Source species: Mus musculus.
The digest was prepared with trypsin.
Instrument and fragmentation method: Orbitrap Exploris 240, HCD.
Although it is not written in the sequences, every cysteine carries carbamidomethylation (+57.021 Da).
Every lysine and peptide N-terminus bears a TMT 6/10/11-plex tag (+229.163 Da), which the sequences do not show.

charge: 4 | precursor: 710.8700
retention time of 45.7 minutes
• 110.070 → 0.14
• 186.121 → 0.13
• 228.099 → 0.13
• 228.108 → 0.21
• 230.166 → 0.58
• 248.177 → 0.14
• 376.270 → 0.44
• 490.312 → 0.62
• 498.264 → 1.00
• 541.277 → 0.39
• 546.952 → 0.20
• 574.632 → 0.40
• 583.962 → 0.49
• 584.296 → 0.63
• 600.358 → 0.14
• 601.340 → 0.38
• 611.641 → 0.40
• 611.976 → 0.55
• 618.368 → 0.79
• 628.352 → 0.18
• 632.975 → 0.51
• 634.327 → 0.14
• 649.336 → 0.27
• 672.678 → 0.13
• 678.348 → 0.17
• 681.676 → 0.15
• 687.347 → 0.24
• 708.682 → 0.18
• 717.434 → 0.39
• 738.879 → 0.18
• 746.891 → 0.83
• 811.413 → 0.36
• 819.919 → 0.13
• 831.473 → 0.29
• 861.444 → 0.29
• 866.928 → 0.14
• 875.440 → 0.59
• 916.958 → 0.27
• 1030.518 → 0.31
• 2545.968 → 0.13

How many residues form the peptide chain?
Number of residues: 18.

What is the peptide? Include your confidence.
- GRMSMKEVDEQM(+15.99)LNVQNK | 0.99

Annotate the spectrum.
376.270 → y1+ +K
490.312 → y2+ +N
618.368 → y3+ +Q
717.434 → y4+ +V
831.473 → y5+ +N
746.891 → b9++
498.264 → b9+++
811.413 → b10++ +E
541.277 → b10+++
875.440 → b11++ +Q
583.962 → b11+++
632.975 → b12+++ +M(+15.99)
708.682 → b14+++ +LN
600.358 → y3-H2O+
601.340 → y3-NH3+
866.928 → b11-NH3++
230.166 → whole tag
584.296 → b11+++ M+1